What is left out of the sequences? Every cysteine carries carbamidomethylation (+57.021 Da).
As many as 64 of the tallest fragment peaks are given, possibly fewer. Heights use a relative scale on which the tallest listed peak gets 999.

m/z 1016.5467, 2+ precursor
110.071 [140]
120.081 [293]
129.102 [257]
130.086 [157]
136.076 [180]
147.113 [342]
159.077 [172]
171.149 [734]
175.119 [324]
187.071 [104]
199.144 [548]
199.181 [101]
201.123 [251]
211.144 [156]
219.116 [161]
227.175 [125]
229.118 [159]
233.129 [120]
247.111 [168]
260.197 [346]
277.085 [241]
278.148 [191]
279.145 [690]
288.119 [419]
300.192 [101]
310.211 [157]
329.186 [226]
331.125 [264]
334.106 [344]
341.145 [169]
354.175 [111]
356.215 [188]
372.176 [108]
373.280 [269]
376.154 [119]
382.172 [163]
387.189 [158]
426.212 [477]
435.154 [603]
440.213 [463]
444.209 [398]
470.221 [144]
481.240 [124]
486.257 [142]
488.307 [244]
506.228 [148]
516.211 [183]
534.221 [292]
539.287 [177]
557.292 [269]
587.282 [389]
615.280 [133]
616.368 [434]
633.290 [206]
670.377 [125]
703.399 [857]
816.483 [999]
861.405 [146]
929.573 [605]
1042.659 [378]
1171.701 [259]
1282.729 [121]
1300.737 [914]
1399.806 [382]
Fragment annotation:
y1-H2O	129.102
y1-NH3	130.086
y1	147.113
TG internal	159.077
a2	171.149
GE internal	187.071
b2	199.144
LI-CO internal	199.181
VT internal	201.123
M[+15.9949]V-CO internal	219.116
LI internal	227.175
VE internal	229.118
M[+15.9949]V internal	247.111
y2	260.197
EM[+15.9949] internal	277.085
TGE internal	288.119
b3	300.192
SGAD internal	331.125
GEM[+15.9949] internal	334.106
EEL internal	372.176
y3	373.280
EM[+15.9949]V internal	376.154
VTGE internal	387.189
TGEM[+15.9949] internal	435.154
b5	486.257
y4	488.307
b6-H2O	615.280
y6	616.368
b6	633.290
y7	703.399
y8	816.483
b8	861.405
y9	929.573
y10	1042.659
y11	1171.701
y12-H2O	1282.729
y12	1300.737
y13	1399.806
Sequences that fit:
1. VVTGEM[+15.9949]VEELILSGADIIK 99%
Calculated mass: 2031.0810 Da | Precursor error: -1.0 ppm | Explained intensity: 66% | Bond coverage: 15 of 18 | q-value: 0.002 | Observed mass: 2031.079 Da | Termini: one end was not made by the enzyme | Order not fixed by the main ion series: G4-E5, G14-A15

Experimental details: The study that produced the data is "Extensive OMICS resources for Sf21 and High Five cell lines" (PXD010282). Species listed for the study: Spodoptera frugiperda and Trichoplusia ni. Experimental condition: strain: Sf21; material: cells; extract: tryptic peptides, high pH reversed-phase prefractionated; method: MaxQuant Andromeda peak list, HCD FTMS. Protease for the digest: trypsin. Fragment m/z values are singly charged equivalents where a charge could be assigned, and as recorded otherwise.